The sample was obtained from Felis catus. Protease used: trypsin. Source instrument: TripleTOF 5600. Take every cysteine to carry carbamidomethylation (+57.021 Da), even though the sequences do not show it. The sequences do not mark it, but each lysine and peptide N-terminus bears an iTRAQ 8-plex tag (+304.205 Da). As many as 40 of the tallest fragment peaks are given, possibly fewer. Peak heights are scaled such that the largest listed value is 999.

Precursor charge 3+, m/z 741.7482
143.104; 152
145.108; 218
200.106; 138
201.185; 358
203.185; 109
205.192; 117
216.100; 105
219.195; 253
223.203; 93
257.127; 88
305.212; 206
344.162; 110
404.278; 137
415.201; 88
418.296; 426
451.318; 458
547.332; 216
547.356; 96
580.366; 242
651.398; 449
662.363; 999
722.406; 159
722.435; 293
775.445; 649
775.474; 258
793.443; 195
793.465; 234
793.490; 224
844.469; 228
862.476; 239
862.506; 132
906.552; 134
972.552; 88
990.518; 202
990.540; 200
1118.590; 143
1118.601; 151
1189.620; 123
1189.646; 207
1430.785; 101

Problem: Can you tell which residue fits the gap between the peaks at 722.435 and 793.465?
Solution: The interval measures 71.030 and matches alanine (A), residue mass 71.037.

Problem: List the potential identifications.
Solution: IEDLSQQAQLAAAEK - 0.99

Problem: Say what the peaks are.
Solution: [(662.363, "b3+"), (775.445, "b4+"), (451.318, "y1+"), (651.398, "y3+"), (418.296, "b1+"), (722.435, "y4+"), (775.474, "y5-H2O+"), (580.366, "y2+"), (862.476, "b5+"), (793.465, "y5+"), (844.469, "b5-H2O+"), (547.332, "b2+"), (1189.646, "b8+"), (305.212, "intact tag"), (990.540, "b6+"), (1118.601, "b7+"), (906.552, "y6+"), (216.100, "SQ internal"), (1430.785, "b10+"), (257.127, "QQ internal")]